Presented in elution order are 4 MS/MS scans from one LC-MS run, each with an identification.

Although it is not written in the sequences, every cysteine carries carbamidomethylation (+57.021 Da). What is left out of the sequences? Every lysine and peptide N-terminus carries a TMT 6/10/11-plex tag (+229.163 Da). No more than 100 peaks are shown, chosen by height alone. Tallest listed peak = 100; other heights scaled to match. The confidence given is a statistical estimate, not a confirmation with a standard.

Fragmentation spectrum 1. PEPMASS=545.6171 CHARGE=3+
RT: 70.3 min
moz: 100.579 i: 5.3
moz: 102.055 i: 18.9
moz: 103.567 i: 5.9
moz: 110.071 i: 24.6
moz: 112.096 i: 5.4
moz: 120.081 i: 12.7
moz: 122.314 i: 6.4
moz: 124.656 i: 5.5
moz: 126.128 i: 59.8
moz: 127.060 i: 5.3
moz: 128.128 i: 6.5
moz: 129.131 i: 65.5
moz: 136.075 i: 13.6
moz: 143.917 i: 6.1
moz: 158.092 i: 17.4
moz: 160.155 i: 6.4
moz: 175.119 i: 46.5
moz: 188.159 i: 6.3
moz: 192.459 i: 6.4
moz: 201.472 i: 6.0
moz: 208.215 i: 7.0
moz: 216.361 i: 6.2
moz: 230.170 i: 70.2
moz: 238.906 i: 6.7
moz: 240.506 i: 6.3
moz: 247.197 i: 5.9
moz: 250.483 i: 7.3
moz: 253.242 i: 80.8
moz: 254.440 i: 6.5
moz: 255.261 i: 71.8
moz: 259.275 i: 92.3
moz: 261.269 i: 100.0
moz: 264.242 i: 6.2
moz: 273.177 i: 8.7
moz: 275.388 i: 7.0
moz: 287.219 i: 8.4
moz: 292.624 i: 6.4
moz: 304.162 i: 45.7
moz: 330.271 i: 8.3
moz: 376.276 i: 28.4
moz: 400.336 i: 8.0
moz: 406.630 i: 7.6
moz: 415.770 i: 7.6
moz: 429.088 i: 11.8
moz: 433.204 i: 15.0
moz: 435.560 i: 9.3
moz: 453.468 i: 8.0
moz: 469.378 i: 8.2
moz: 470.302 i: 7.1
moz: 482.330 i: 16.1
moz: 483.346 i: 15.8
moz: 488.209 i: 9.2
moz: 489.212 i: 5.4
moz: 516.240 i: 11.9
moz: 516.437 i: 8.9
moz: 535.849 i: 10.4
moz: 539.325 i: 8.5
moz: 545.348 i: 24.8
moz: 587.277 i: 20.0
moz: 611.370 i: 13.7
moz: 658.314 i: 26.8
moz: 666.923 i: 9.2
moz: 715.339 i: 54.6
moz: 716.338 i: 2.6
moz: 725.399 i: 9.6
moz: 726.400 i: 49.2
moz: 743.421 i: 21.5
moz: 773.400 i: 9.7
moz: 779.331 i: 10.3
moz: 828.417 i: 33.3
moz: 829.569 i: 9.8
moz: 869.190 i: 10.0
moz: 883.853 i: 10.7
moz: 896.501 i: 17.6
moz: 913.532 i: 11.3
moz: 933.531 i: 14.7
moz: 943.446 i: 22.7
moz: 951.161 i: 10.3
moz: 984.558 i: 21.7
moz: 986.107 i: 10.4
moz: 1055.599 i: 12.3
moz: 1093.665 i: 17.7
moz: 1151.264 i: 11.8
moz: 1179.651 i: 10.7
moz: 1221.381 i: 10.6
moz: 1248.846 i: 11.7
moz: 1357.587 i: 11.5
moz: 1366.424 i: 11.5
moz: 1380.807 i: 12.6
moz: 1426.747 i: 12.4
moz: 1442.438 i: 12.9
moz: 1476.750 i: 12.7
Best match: RIEDLGAAM(ox)EER
Confidence: 0.99
Also possible: n/a
What each peak is: Imm-E 102.055 | tag reporter 126.128 | tag reporter 128.128 | tag reporter 129.131 | y1-NH3 158.092 | y1 175.119 | whole tag 230.170 | y2 304.162 | y3 433.204 | b2-NH3 482.330 | y4-CH4SO 516.240 | y5-CH4SO 587.277 | b3-NH3 611.370 | y6-CH4SO 658.314 | y7-CH4SO 715.339 | y7-CH4SO isotope 716.338 | b4-NH3 726.400 | b4 743.421 | y7 779.331 | y8-CH4SO 828.417 | b6-NH3 896.501 | b6 913.532 | y9-CH4SO 943.446 | b7 984.558 | b8 1055.599

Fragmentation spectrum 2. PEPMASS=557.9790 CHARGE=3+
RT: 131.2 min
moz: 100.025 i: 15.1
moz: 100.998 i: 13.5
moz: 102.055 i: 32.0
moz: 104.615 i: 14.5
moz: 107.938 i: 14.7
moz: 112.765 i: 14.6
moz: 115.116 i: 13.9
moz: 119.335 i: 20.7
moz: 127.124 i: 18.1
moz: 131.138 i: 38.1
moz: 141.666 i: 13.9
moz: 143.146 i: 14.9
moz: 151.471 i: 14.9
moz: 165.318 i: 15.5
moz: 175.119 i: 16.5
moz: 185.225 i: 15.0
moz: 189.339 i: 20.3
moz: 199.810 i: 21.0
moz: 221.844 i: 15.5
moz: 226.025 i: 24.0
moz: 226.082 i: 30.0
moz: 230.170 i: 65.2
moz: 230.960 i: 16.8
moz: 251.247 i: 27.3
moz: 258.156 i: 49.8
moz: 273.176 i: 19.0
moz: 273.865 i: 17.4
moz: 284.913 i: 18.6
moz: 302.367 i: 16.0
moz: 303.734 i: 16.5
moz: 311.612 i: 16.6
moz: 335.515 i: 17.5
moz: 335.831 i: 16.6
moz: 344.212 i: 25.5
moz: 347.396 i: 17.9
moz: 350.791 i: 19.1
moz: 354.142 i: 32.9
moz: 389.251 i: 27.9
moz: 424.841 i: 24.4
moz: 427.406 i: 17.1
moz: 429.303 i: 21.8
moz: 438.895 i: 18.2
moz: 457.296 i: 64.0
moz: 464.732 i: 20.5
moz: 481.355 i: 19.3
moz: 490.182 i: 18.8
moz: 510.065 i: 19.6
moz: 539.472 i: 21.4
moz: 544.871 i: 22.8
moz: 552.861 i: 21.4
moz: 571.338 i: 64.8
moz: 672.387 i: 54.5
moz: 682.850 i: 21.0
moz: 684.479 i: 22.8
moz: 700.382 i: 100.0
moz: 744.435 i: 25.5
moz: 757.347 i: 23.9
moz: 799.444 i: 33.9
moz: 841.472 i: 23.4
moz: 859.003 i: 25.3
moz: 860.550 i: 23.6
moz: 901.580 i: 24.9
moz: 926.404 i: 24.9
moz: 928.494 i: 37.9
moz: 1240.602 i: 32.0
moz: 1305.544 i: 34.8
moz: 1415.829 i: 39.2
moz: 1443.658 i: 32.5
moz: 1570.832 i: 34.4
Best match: NINEVENQILTR
Confidence: 0.99
Also possible: n/a
What each peak is: Imm-E 102.055 | tag reporter 127.124 | tag reporter 131.138 | y1 175.119 | whole tag 230.170 | y2-H2O 258.156 | b1 344.212 | y3 389.251 | a2 429.303 | b2 457.296 | b3 571.338 | a4 672.387 | b4 700.382 | y6 744.435 | b5 799.444 | b6 928.494

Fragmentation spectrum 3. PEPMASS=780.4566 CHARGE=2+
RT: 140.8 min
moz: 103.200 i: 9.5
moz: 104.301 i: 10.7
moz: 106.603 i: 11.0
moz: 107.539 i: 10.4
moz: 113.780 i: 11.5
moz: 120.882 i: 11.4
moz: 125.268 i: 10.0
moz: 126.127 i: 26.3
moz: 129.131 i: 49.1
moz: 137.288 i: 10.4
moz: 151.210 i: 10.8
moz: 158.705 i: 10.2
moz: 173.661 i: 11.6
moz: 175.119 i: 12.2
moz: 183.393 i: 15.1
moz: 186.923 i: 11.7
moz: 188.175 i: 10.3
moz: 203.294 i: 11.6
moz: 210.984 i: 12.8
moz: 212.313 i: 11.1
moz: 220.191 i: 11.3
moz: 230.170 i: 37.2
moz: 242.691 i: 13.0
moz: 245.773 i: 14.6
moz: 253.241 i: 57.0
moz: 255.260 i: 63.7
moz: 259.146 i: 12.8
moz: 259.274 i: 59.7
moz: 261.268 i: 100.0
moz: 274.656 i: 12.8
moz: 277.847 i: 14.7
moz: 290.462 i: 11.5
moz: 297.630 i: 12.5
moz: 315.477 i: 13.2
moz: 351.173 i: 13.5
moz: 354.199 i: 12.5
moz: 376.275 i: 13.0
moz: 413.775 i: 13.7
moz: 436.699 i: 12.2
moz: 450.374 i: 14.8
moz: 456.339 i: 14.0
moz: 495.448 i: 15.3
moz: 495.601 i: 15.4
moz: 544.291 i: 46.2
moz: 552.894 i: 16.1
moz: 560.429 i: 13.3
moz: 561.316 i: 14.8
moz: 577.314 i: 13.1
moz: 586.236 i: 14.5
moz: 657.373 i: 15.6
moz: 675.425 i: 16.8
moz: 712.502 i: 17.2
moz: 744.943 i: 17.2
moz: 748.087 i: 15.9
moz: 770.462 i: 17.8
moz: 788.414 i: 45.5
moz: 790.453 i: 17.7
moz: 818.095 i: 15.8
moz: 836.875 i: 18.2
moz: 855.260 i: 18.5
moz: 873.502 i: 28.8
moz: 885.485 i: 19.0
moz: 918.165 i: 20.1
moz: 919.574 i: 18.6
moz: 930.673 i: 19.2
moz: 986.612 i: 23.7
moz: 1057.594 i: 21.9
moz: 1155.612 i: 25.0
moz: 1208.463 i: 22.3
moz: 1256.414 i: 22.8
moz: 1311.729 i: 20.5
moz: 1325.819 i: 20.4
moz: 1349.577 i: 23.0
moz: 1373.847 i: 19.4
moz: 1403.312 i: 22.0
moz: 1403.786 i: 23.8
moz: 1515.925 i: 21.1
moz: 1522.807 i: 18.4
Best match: GAADLIDGIEK
Confidence: 0.90
Also possible: n/a
What each peak is: tag reporter 126.127 | tag reporter 129.131 | whole tag 230.170 | y1 376.275 | b4 544.291 | b5 657.373 | y4 675.425 | b6 770.462 | y5 790.453 | b7 885.485

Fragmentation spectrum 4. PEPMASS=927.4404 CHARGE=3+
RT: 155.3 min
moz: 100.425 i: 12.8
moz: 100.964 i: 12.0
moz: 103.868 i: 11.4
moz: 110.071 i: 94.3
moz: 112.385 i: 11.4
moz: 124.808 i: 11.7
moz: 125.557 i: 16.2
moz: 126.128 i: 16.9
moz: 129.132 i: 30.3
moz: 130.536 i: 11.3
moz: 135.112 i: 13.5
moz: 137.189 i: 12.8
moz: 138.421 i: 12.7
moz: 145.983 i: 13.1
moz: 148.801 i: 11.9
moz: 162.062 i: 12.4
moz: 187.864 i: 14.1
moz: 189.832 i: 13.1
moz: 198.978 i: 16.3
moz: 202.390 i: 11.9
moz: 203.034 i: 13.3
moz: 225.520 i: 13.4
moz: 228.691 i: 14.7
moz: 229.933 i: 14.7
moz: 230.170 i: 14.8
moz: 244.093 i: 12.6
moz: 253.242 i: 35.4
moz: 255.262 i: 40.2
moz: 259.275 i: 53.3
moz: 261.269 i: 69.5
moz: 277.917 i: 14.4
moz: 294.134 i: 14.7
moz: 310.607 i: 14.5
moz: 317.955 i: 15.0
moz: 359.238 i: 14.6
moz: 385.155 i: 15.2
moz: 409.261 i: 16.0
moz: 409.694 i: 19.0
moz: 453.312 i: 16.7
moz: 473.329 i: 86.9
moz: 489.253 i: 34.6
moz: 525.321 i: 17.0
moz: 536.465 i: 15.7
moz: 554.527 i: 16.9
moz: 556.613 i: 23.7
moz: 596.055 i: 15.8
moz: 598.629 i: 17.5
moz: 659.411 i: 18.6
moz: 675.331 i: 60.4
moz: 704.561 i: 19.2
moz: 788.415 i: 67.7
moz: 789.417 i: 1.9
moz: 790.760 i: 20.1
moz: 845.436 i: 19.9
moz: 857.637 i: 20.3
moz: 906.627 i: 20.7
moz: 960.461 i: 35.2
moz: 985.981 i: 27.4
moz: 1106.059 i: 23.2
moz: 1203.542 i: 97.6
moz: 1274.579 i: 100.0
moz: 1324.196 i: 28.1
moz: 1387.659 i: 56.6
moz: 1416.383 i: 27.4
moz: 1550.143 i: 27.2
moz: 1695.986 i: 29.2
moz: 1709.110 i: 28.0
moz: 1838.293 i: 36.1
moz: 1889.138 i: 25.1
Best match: GSDWLGDQDAIHYMCEEAPK
Confidence: 0.90
Also possible: n/a
What each peak is: Imm-H 110.071 | tag reporter 126.128 | tag reporter 129.132 | whole tag 230.170 | y2 473.329 | b3 489.253 | b4 675.331 | b5 788.415 | b5 isotope 789.417 | b6 845.436 | b7 960.461 | b9 1203.542 | b10 1274.579 | b11 1387.659

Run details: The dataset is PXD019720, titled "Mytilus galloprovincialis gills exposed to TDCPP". The material is from Mytilus galloprovincialis. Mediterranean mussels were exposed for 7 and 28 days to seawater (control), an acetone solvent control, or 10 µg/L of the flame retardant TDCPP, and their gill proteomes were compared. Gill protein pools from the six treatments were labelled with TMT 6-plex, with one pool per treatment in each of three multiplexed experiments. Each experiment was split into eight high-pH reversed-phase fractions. Recorded for this sample: run type: fraction series; material: gills; mixed conditions: control, solvent control (acetone) and TDCPP 10 µg/L at 7 and 28 days; extract: high pH reversed-phase peptide fraction; fraction: fraction 3. The sample was digested using trypsin. Mass spectrometer used: LTQ Orbitrap Elite.